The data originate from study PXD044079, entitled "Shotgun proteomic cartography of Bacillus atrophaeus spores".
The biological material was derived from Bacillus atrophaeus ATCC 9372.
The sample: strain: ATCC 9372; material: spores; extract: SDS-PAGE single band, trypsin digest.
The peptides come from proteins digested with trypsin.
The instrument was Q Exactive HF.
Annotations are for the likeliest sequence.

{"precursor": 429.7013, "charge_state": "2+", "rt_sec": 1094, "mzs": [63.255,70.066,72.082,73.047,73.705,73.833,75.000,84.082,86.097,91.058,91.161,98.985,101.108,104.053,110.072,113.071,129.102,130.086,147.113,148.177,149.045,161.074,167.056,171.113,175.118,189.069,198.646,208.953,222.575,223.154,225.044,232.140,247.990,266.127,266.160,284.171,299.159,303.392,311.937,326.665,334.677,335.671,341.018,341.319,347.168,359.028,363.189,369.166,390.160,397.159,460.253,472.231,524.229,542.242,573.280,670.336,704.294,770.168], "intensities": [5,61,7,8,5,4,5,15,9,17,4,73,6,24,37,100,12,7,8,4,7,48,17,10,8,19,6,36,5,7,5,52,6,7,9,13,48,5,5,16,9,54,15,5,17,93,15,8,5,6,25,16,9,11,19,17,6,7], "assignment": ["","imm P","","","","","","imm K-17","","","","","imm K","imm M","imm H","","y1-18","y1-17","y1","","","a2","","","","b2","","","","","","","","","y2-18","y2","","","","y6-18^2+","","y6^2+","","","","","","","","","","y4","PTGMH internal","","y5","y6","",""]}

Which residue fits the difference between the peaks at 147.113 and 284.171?
A residue mass of 137.059, that of histidine (H), matches the observed gap of 137.058.

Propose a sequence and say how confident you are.
GMPTGMHK, probability 0.99

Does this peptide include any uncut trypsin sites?
No site was missed.

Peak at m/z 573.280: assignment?
The peak at m/z 573.280 comes from y5, that is, the last 5 residues (TGMHK), charge 1+.